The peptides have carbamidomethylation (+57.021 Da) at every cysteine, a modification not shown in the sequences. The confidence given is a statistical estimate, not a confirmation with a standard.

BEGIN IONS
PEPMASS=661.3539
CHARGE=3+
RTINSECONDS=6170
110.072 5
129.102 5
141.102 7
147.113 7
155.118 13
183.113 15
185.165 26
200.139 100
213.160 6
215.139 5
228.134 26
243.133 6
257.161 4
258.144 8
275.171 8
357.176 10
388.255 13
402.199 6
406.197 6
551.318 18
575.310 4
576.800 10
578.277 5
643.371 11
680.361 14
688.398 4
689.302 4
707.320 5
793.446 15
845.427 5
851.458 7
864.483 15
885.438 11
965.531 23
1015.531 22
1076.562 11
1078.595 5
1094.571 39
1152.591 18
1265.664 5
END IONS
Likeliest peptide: IVGQDGFIHGLSDFHLAR
Conf.: fairly high, 85%
Other possibilities: something unlisted, very low, 15%
Modified residues: none | Formula: C90H136N26O25 | Monoisotopic mass: 1981.0170 Da | Precursor mass error: +11.5 ppm | Explained intensity: 23% | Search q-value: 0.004 | Neutral mass: 1981.040 Da | Order not shown by the fragments: I1-V2, G3-I8, G10-L11, S12-D13, F14-R18
Explained peaks:
* 643.37 = y5
* 845.43 = y7 +SD
* 1015.53 = y9 +GL
* 1152.59 = y10 +H
* 576.80 = y10 2+
* 885.44 = y16 2+
* 213.16 = b2 +IV
* 185.17 = a2
* 258.14 = int(GLS)
* 110.07 = imm(H)

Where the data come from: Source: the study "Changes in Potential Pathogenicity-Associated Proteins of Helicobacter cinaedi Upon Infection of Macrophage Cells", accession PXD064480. Derived from Helicobacter cinaedi CCUG 18818 = ATCC BAA-847. Experimental condition: strain: ATCC BAA-847. Proteins were digested with trypsin. For these measurements the instrument was Q Exactive HF.